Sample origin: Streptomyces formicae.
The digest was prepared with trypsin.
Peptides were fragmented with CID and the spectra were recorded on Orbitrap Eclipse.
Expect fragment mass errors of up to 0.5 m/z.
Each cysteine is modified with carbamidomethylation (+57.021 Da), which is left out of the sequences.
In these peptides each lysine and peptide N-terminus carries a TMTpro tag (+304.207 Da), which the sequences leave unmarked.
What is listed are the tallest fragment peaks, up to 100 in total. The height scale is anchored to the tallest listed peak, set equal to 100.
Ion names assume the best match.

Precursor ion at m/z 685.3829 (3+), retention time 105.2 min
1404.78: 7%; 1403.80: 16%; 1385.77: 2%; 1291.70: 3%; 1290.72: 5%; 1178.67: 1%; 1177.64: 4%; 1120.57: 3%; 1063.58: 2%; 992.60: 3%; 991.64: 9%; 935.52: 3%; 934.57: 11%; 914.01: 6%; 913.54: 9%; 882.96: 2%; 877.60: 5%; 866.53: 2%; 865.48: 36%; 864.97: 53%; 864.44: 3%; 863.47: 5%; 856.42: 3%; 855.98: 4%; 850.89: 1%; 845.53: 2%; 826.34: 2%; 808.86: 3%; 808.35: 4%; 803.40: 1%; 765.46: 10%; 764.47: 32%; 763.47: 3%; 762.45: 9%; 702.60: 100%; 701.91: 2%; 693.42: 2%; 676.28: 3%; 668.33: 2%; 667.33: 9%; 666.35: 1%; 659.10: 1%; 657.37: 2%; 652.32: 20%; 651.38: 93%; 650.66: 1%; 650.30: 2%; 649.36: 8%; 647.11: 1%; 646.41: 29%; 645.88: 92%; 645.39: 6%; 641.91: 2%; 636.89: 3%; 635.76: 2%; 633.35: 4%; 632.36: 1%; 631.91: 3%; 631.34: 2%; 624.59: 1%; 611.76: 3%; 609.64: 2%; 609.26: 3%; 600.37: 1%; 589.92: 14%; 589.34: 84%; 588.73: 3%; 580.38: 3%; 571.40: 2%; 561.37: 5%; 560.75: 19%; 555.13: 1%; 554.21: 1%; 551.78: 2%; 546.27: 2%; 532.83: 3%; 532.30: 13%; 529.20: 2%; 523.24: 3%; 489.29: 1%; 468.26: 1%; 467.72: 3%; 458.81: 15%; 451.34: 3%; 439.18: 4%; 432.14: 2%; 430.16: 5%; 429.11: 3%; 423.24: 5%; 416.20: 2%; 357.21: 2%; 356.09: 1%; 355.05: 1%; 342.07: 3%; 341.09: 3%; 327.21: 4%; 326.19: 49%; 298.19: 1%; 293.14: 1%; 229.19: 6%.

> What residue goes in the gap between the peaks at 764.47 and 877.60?
They sit 113.13 apart, and that matches leucine or isoleucine (L/I) (residue mass 113.08).

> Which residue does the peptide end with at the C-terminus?
Leucine or isoleucine [L/I].

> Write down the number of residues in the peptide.
Its length is 18 residues.

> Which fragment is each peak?
702.60	b(12) 2+
651.38	y(6)
645.88	b(11) 2+
589.34	b(10) 2+
864.97	b(15) 2+
326.19	y(3)
764.47	y(7)
652.32	y(6) M+1
560.75	b(9) 2+
1403.80	b(12)
458.81	y(9)-H2O 2+ or b(7)-H2O 2+
532.30	b(8) 2+
934.57	b(7) or y(9)
765.46	y(7) M+1
762.45	b(5)
991.64	y(10)
913.54	b(16) 2+
649.36	b(4)
1404.78	b(12) M+1
229.19	y(2)
1290.72	b(11)
863.47	b(6)
877.60	y(8)
1177.64	b(10)
855.98	b(15)-H2O 2+
633.35	y(6)-H2O
636.89	b(11)-H2O 2+
864.44	b(6) M+1
992.60	y(10) M+1
580.38	b(10)-H2O 2+
763.47	b(5) M+1
1291.70	b(11) M+1
631.34	b(4)-H2O
650.30	b(4) M+1
1178.67	b(10) M+1

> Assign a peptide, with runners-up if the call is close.
* EGSALTAEGGLLPDLPPL (secure)